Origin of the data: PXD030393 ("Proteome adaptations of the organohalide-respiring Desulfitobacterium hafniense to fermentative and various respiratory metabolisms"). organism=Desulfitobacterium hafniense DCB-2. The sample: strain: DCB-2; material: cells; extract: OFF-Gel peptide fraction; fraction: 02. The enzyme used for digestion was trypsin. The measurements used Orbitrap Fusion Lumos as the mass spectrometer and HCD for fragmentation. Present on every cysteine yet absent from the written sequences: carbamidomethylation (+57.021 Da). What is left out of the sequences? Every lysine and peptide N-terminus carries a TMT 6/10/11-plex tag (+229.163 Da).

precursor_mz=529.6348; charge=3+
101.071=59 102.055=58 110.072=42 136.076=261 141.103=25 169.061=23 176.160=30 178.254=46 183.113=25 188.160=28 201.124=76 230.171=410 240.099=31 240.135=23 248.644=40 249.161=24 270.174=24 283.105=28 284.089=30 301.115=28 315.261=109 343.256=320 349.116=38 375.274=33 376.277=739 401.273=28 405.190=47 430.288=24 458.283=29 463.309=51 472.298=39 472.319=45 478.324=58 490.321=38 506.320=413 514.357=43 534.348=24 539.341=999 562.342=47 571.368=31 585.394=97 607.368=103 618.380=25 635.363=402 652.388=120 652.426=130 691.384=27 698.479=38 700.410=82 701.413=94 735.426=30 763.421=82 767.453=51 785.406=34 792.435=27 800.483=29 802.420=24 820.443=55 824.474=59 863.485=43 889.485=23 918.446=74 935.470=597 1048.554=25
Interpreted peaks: {"imm(Q)": 101.07, "imm(E)": 102.06, "imm(Y)": 136.08, "intact tag": 230.17, "y2++": 270.17, "internal QGD": 301.12, "a1": 315.26, "b1": 343.26, "y1": 376.28, "a2": 478.32, "b2": 506.32, "y2": 539.34, "a3": 607.37, "b3": 635.36, "y3": 652.43, "a4": 735.43, "b4": 763.42, "y4": 767.45, "b5": 820.44, "y5": 824.47, "b6-NH3": 918.45, "b6": 935.47, "b7": 1048.55}
Interpretation: LYEQGDIYK
Confidence in the match: 0.99
Calculated mass: 1585.8758 Da
Error: +4.3 ppm
Bonds covered: 8 of 8
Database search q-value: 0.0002
Protein match: Methionine--tRNA ligase (metG, B8FY31)
Position in protein: 109-117
Protein's organism: Desulfitobacterium hafniense
Measured neutral mass: 1585.883 Da
Residues the ladder does not order: none